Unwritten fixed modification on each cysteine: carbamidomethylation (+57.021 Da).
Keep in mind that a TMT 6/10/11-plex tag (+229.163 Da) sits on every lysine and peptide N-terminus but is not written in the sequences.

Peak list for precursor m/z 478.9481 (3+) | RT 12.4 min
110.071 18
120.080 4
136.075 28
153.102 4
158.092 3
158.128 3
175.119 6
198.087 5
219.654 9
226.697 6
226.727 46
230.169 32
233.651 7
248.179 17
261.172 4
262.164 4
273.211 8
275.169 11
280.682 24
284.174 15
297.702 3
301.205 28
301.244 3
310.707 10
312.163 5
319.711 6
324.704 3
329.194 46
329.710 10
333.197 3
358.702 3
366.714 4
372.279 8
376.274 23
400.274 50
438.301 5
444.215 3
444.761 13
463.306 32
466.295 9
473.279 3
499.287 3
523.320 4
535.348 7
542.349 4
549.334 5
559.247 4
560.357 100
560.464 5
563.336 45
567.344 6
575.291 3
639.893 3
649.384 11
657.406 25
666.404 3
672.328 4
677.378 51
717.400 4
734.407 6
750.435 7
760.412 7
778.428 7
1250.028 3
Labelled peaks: 136.08 immonium Y; 230.17 intact tag; 273.21 a1; 280.68 y3++; 301.21 b1; 372.28 a2; 376.27 y1; 400.27 b2; 463.31 y2; 542.35 y3-H2O; 560.36 y3; 563.34 b3; 649.38 a4; 657.41 y4; 677.38 b4; 750.44 a5; 760.41 b5-H2O; 778.43 b5
ID: AVYNTPPSK
Probability correct: 99%
Calculated monoisotopic mass: 1433.8284 Da | Precursor mass error: -4.1 ppm | Bond coverage: 8 of 8 | Observed mass: 1433.822 Da

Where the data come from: The sample under study is from Arabidopsis thaliana. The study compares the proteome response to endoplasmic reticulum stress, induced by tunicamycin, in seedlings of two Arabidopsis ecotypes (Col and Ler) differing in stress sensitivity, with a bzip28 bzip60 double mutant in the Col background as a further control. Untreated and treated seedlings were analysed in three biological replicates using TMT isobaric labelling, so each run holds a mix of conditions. Sample details: material: whole seedlings. The proteins underwent trypsin digestion. Mass spectrometer: Q Exactive. Fragmentation method: HCD.